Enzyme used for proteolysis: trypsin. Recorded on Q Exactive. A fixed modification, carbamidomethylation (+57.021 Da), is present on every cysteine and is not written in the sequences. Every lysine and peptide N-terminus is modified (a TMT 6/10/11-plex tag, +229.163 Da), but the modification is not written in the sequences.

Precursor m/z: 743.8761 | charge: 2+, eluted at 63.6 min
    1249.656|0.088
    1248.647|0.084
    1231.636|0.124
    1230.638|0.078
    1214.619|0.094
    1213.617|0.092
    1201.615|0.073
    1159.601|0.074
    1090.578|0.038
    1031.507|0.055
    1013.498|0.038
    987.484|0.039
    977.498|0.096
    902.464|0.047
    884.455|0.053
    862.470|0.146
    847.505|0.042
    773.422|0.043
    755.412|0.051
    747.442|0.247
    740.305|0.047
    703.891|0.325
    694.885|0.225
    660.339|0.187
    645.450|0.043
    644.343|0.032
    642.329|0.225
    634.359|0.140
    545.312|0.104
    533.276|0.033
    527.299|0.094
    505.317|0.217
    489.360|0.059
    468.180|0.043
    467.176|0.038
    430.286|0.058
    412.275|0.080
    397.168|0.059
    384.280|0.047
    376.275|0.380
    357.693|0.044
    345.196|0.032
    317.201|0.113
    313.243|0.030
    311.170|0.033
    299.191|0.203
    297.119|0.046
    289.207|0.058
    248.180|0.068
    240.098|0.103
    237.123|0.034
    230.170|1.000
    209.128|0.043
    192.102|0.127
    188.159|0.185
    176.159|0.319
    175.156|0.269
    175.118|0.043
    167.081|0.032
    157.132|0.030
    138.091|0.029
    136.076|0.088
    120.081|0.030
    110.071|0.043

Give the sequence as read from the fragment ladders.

The precursor at m/z 743.8761, charge 2+, has a neutral mass of 1485.738 Da.

The y ladder begins at 19.018 (water plus a proton) and is read from the C-terminus:
y1 376.275: +357.257 = K(+229.16)
y2 505.317: +129.042 = E
y3 634.359: +129.042 = E
y4 747.442: +113.083 = L/I
y5 862.470: +115.028 = D
y6 977.498: +115.028 = D
y7 1090.578: +113.080 = L/I
Delta (MH+ - last y): 396.17 = S(+79.97) with the terminal +229.16

b ladder, read from the N-terminal end, beginning with a proton (1.007):
b1 397.168: +396.161 = S(+79.97) with the terminal +229.16
b? 740.305: +343.137 = a gap, left open

S(+79.97)IDDLEEK, calculated mass 1485.737 Da, is the peptide that was matched. The mass differences alone cannot distinguish L from I.

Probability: 99%
Peak identities: {"230.170": "whole tag", "376.275": "y1", "397.168": "b1", "412.275": "b2-H3PO4", "505.317": "y2", "527.299": "b3-H3PO4", "634.359": "y3", "642.329": "b4-H3PO4", "694.885": "p-H3PO4^2", "740.305": "b4", "747.442": "y4", "755.412": "b5-H3PO4", "862.470": "y5", "884.455": "b6-H3PO4", "977.498": "y6", "1013.498": "b7-H3PO4", "1090.578": "y7"}